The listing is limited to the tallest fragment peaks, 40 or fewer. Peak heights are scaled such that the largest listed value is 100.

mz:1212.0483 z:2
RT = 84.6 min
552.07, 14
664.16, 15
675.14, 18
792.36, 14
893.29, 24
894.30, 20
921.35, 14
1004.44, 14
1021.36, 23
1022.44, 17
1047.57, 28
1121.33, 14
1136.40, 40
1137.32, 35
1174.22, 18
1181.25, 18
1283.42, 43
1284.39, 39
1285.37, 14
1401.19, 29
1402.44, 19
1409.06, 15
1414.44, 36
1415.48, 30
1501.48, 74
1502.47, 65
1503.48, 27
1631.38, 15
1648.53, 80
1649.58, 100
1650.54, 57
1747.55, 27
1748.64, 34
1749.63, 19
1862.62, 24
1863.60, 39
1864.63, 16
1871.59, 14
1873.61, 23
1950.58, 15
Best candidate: AGAEGSSN[+0.9840]VFSMFDQTQIQEFK via the M+1 peak
Conf.: 90%
Mods: deamidation on N8; Molecular formula: C105H156N26O38S; Monoisotopic mass: 2421.0795 Da; Bonds covered: 13 of 21; Neutral mass: 2422.082 Da (M+1 peak); Order not fixed by the main ion series: A1-E4, G5-S7, Q19-K22
Identified fragments: 664.16: y5 | 675.14: b8 | 792.36: y6 | 893.29: y7 | 921.35: b10 | 1021.36: y8 | 1022.44: y8 isotope | 1047.57: y18²⁺ | 1121.33: b12-H2O | 1136.40: y9 | 1137.32: y9 isotope | 1283.42: y10 | 1284.39: y10 isotope | 1414.44: y11 | 1415.48: y11 isotope | 1501.48: y12 | 1502.47: y12 isotope | 1648.53: y13 | 1649.58: y13 isotope | 1747.55: y14 | 1748.64: y14 isotope | 1862.62: y15 | 1871.59: b18

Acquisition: Proteins were proteolysed with trypsin. These are CID spectra. Fragment m/z values are accurate only to about 0.5.